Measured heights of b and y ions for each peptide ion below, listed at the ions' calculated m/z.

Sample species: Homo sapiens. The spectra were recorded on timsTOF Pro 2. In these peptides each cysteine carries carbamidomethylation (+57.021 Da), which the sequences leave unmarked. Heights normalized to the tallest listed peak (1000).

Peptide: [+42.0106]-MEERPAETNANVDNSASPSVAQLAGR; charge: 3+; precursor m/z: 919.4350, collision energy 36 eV
ion 303.178: 573 y3
ion 416.262: 473 y4
ion 449.759: 60 y9++
ion 493.275: 1000 y10++
ion 544.320: 507 y5
ion 550.737: 373 b9++
ion 572.309: 213 y12++
ion 586.256: 753 b10++
ion 588.245: 933 b4
ion 615.357: 953 y6
ion 643.278: 887 b11++
ion 686.844: 460 y14++
ion 692.812: 480 b12++
ion 714.426: 626 y7
ion 750.325: 487 b13++
ion 756.334: 460 b6
ion 801.458: 500 y8
ion 807.347: 493 b14++
ion 828.919: 447 y17++
ion 850.863: 747 b15++
ion 885.377: 400 b7
ion 886.381: 180 b16++
ion 898.510: 500 y9
ion 929.897: 353 b17++
ion 985.543: 820 y10
ion 986.425: 307 b8
ion 1056.580: 187 y11
ion 1085.030: 513 y22++
ion 1100.468: 307 b9
ion 1143.612: 87 y12
ion 1171.505: 440 b10
ion 1227.564: 153 b23++
ion 1257.655: 140 y13
ion 1285.548: 467 b11
ion 1372.682: 207 y14
ion 1384.616: 253 b12
ion 1499.643: 320 b13

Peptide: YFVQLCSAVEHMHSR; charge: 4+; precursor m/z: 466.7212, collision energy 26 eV
ion 311.139: 389 b2
ion 398.680: 66 y6++
ion 399.210: 335 y3
ion 483.732: 701 y8++
ion 527.248: 1000 y9++
ion 530.250: 377 y4
ion 667.309: 335 y5
ion 796.352: 293 y6
ion 1053.489: 120 y9

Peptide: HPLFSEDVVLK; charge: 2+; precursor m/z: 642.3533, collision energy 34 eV
ion 235.119: 475 b2
ion 260.197: 376 y2
ion 348.203: 298 b3
ion 359.265: 315 y3
ion 458.334: 1000 y4
ion 495.271: 392 b4
ion 573.361: 448 y5
ion 582.303: 563 b5
ion 702.403: 50 y6
ion 711.346: 497 b6
ion 789.435: 238 y7
ion 826.373: 542 b7
ion 925.441: 773 b8
ion 936.504: 751 y8
ion 1024.510: 453 b9
ion 1049.588: 414 y9
ion 1137.594: 227 b10
ion 1146.641: 563 y10

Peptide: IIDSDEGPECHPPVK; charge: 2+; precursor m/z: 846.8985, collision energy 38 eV
ion 227.175: 505 b2
ion 342.202: 857 b3
ion 343.234: 200 y3
ion 440.287: 724 y4
ion 544.261: 895 b5
ion 577.346: 324 y5
ion 673.304: 314 b6
ion 730.325: 638 b7
ion 737.376: 419 y6
ion 866.419: 781 y7
ion 956.421: 200 b9
ion 963.472: 286 y8
ion 1020.493: 752 y9
ion 1116.451: 381 b10
ion 1149.536: 238 y10
ion 1264.563: 381 y11
ion 1351.595: 114 y12
ion 1466.622: 1000 y13
ion 1579.706: 448 y14

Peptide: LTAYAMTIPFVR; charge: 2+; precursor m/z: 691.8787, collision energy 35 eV
ion 215.139: 303 b2
ion 286.176: 371 b3
ion 421.256: 332 y3
ion 449.239: 211 b4
ion 518.309: 714 y4
ion 520.277: 514 b5
ion 631.393: 600 y5
ion 651.317: 246 b6
ion 732.440: 537 y6
ion 863.481: 1000 y7
ion 934.518: 617 y8
ion 1097.581: 274 y9
ion 1168.618: 309 y10

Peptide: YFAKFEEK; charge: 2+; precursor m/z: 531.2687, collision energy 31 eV
ion 311.139: 480 b2
ion 405.198: 543 y3
ion 552.266: 386 y4
ion 680.361: 496 y5
ion 751.398: 1000 y6
ion 898.467: 181 y7

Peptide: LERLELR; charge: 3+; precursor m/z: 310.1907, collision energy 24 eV
ion 243.134: 357 b2
ion 288.203: 474 y2
ion 343.719: 695 y5++
ion 399.235: 812 b3
ion 408.240: 831 y6++
ion 417.246: 526 y3
ion 512.319: 552 b4
ion 530.330: 1000 y4
ion 641.362: 253 b5

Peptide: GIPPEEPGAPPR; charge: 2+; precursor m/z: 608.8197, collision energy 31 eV
ion 268.166: 683 b3
ion 369.224: 782 y3
ion 594.336: 1000 y6
ion 723.378: 634 y7
ion 852.421: 208 y8
ion 949.474: 861 y9
ion 1046.526: 812 y10

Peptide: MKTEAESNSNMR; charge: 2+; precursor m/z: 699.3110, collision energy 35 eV
ion 260.143: 1000 b2
ion 361.190: 609 b3
ion 420.202: 443 y3
ion 490.233: 765 b4
ion 561.270: 522 b5
ion 621.277: 391 y5
ion 690.313: 817 b6
ion 708.309: 478 y6
ion 837.352: 565 y7
ion 891.388: 87 b8
ion 908.389: 504 y8
ion 978.420: 774 b9
ion 1037.432: 304 y9
ion 1092.463: 504 b10
ion 1138.479: 982 y10
ion 1223.503: 87 b11

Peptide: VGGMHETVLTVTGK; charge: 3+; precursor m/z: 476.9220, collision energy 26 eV
ion 305.182: 1000 y3
ion 306.134: 174 b6++
ion 359.229: 334 y7++
ion 404.250: 235 y4
ion 482.218: 130 b5
ion 505.298: 483 y5
ion 542.803: 345 y10++
ion 608.324: 204 y11++
ion 611.261: 133 b6
ion 618.382: 428 y6
ion 636.834: 218 y12++
ion 665.345: 279 y13++
ion 712.308: 365 b7
ion 717.451: 204 y7
ion 811.377: 254 b8
ion 818.498: 138 y8
ion 924.461: 69 b9
ion 947.541: 284 y9
ion 1025.508: 61 b10
ion 1084.600: 124 y10

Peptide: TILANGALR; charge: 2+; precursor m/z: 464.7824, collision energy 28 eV
ion 328.223: 135 b3
ion 359.240: 149 y3
ion 416.262: 123 y4
ion 530.305: 224 y5
ion 601.342: 777 y6
ion 714.426: 1000 y7
ion 827.510: 75 y8

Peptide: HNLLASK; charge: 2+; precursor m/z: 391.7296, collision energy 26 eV
ion 234.145: 594 y2
ion 252.109: 812 b2
ion 305.182: 931 y3
ion 365.193: 634 b3
ion 418.266: 555 y4
ion 478.277: 1000 b4
ion 531.350: 664 y5
ion 549.314: 614 b5
ion 645.393: 446 y6

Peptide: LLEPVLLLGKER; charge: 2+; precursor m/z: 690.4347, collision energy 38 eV
ion 227.175: 85 b2
ion 356.218: 261 b3
ion 432.257: 1000 y3
ion 489.278: 568 y4
ion 552.339: 182 b5
ion 602.362: 977 y5
ion 665.423: 290 b6
ion 715.446: 705 y6
ion 778.507: 239 b7
ion 828.530: 818 y7
ion 927.599: 386 y8
ion 1024.651: 898 y9
ion 1153.694: 352 y10
ion 1266.778: 278 y11

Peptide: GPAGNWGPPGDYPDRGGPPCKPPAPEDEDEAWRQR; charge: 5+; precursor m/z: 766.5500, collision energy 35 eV
ion 283.140: 243 b4
ion 358.701: 68 y5++
ion 397.183: 500 b5
ion 423.222: 685 y6++
ion 480.736: 548 y7++
ion 583.262: 461 b6
ion 602.771: 219 y9++
ion 640.284: 359 b7
ion 715.818: 374 y11++
ion 716.395: 277 y5
ion 737.337: 320 b8
ion 751.337: 393 y12++
ion 769.345: 524 b15++
ion 797.855: 403 b16++
ion 799.863: 1000 y13++
ion 826.366: 257 b17++
ion 845.438: 165 y6
ion 848.390: 792 y14++
ion 1003.434: 388 b20++
ion 1006.438: 267 b11
ion 1067.482: 335 b21++
ion 1116.008: 510 b22++
ion 1430.630: 180 y11